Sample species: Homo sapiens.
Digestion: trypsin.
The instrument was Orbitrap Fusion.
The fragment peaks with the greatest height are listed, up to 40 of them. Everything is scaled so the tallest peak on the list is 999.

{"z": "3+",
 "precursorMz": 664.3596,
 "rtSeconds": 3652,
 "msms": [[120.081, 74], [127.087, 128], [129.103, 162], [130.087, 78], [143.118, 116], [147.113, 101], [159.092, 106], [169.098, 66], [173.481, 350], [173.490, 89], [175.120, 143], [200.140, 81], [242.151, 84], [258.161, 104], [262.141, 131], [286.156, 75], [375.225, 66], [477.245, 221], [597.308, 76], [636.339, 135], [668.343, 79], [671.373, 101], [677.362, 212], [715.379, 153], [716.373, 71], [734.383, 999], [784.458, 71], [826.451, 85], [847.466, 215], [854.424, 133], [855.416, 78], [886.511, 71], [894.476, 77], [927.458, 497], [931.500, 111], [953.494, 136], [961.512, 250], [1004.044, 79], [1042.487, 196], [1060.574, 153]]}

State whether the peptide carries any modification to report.
Yes, it is modified: oxidation on M8.

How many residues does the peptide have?
Residues: 19.

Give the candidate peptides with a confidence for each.
LSKNEVLM[Oxidation]VNIGSLSTGGR - 99%

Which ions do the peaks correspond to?
y1	175.12
y5	477.25
y7	677.36
y8	734.38
y9	847.47
y10	961.51
y11	1060.57
b6	671.37
b7	784.46
b8	931.50
y8-H2O	716.37

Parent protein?
Eukaryotic translation initiation factor 2 subunit 3B (EIF2S3B, Q2VIR3), residues 398 to 416 (shared; other genes: 1).

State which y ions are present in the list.
y1, y5, y7, y8, y9, y10 and y11.